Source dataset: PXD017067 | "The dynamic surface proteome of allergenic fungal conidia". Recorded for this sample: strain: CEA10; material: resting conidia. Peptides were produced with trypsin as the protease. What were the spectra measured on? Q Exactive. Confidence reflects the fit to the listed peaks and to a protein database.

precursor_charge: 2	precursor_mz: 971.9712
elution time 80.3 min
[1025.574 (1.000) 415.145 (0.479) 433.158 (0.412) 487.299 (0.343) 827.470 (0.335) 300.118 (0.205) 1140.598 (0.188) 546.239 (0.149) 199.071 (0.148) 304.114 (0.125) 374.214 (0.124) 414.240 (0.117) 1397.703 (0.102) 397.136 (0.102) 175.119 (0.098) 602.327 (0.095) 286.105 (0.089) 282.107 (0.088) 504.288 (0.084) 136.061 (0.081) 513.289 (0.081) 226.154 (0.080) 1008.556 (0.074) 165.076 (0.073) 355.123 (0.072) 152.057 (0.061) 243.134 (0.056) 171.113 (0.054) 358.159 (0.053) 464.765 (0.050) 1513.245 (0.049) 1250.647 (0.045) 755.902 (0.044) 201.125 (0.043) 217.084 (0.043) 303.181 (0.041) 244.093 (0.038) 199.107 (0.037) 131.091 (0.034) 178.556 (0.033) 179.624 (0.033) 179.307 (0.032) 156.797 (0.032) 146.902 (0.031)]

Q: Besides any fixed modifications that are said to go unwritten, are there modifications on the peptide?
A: Yes, the peptide has acetylation on the N-terminus.

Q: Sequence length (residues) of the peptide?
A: Length: 17 residues.

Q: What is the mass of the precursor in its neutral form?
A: 1941.928 Da, found by subtracting 1.00728 from the m/z and multiplying the difference by 2.

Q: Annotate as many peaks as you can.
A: 175.119 y1 +R, 303.181 y2 +Q, 374.214 y3 +A, 487.299 y4 +I, 602.327 y5 +D, 827.470 y7 +PK, 464.765 y8++ +T, 1025.574 y9 +P, 513.289 y9++, 1140.598 y10 +D, 1397.703 y12 +EQ, 755.902 y13++ +L, 217.084 b2 +[Acetyl]-SS, 433.158 b4 +TD, 546.239 b5 +L, 1008.556 y9-NH3, 504.288 y9-H2O++, 1250.647 y11-H2O, 199.071 b2-H2O, 300.118 b3-H2O, 415.145 b4-H2O, 171.113 internal PT-CO, 199.107 internal PT, 226.154 internal PK, 243.134 internal LE, 244.093 internal QD, 286.105 internal STD-H2O, 304.114 internal STD, 358.159 internal DLE

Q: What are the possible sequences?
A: [Acetyl]-SSTDLEQDPTPKDIAQR - 99%

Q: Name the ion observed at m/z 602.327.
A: Assignment for m/z 602.327: y5, i.e. the last 5 residues (DIAQR), charge 1+.